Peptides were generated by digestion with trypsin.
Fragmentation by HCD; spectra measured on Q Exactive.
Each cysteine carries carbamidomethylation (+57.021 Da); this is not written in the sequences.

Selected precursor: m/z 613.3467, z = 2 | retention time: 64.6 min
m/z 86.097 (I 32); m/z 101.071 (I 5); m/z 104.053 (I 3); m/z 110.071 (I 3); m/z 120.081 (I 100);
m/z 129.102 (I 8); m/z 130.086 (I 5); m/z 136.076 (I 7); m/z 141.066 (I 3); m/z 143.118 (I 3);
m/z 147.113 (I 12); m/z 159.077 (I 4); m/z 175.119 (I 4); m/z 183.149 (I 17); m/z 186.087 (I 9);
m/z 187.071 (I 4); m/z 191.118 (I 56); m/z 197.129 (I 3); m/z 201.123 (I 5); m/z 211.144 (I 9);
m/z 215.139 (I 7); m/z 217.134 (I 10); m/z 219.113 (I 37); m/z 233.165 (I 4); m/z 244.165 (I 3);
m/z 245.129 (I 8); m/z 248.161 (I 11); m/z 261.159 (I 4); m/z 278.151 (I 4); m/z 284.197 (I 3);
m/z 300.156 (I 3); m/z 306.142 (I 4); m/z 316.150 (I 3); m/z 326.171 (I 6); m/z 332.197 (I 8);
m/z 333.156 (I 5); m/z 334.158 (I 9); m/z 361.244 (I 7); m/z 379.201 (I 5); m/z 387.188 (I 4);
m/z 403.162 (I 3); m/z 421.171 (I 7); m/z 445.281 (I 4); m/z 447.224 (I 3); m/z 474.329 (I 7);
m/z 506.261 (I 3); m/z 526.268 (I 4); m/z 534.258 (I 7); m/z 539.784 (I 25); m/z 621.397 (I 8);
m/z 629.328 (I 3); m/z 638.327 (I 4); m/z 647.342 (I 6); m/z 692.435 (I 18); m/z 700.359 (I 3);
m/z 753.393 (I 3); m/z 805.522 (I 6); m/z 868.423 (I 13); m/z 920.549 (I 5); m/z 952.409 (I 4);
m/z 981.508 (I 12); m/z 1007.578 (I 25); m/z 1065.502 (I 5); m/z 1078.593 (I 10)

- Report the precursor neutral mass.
  1224.679 Da = 2 × (m/z − 1.00728).

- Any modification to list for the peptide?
  No modifications to list.

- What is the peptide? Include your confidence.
  FASDIAFLITK (secure, 99%)

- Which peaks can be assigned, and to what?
  86.097 imm(L/I) | 120.081 imm(F) | 129.102 y1-H2O | 130.086 y1-NH3 | 141.066 internal AS-H2O | 147.113 y1 | 159.077 internal AS | 191.118 a2 | 197.129 internal IT-H2O | 215.139 internal IT | 219.113 b2 | 233.165 internal FL-CO | 248.161 y2 | 261.159 internal FL | 278.151 a3 | 300.156 internal DIA | 306.142 b3 | 316.150 internal SDI | 332.197 internal IAF | 361.244 y3 | 387.188 internal ASDI | 403.162 b4-H2O | 421.171 b4 | 445.281 internal IAFL | 447.224 internal DIAF | 474.329 y4 | 506.261 a5 | 534.258 b5 | 621.397 y5 | 692.435 y6 | 805.522 y7 | 920.549 y8 | 1007.578 y9

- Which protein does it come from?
  Uncharacterized protein (PSYICH_LOCUS961, A0A9P0CJQ0), residues 478 to 488.